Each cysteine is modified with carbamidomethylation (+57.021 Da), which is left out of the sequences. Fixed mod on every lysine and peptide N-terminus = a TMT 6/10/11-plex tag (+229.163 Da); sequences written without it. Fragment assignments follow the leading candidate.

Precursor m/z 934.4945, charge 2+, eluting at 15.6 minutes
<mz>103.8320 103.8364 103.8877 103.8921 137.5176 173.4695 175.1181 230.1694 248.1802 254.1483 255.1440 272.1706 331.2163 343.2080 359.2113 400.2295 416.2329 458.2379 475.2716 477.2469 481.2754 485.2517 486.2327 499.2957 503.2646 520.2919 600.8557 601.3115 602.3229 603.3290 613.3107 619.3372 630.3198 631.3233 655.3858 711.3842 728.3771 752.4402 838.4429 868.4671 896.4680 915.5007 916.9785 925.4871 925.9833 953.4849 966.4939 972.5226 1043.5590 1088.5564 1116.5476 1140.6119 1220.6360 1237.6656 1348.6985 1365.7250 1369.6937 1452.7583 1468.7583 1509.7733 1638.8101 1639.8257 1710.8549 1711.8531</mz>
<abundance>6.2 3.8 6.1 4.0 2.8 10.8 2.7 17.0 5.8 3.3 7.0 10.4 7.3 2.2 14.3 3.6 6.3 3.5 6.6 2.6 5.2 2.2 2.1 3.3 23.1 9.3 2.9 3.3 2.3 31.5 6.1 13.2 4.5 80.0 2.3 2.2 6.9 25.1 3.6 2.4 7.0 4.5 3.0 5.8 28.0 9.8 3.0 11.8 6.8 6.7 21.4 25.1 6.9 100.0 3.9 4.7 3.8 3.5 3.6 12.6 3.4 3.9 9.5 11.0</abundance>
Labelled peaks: 175.12 is y_1 | 230.17 is tag ion | 254.15 is PGV internal | 255.14 is y_2-NH3 | 272.17 is y_2 | 331.22 is a_1 | 359.21 is b_1 | 400.23 is y_3 | 416.23 is b_2 | 475.27 is a_3 | 481.28 is PGVVQ internal | 485.25 is b_3-H2O | 486.23 is PPAGY internal | 499.30 is y_4 | 503.26 is b_3 | 603.33 is a_4 | 613.31 is b_4-H2O | 619.34 is y_12++ | 631.32 is b_4 | 655.39 is y_6 | 728.38 is b_5 | 752.44 is y_7 | 868.47 is a_7 | 896.47 is b_7 | 915.50 is y_8 | 925.49 is p-H2O++ | 925.98 is p-NH3++ | 953.48 is b_8 | 972.52 is y_9 | 1043.56 is y_10 | 1088.56 is a_9 | 1116.55 is b_9 | 1140.61 is y_11 | 1220.64 is y_12-NH3 | 1237.67 is y_12 | 1348.70 is y_13-NH3 | 1365.73 is y_13 | 1369.69 is b_12 | 1452.76 is y_14 | 1468.76 is b_13 | 1509.77 is y_15
Assignment: EGSQPPAGYPGVVQPR, probability 0.99
PTMs: only the fixed ones
Error: -2.5 ppm
Intensity explained: 83%
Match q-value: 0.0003
Protein match: Vacuolar protein sorting-associated protein 35 (CTHT_0035730, G0S709)
Taxon: Chaetomium thermophilum
Order not fixed by the main ion series: G11-V12

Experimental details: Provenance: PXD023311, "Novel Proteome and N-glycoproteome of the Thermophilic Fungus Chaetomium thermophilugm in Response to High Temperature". Origin (species): Thermochaetoides thermophila. Digested with trypsin. Peptides were fragmented with HCD and the spectra were recorded on Q Exactive Plus.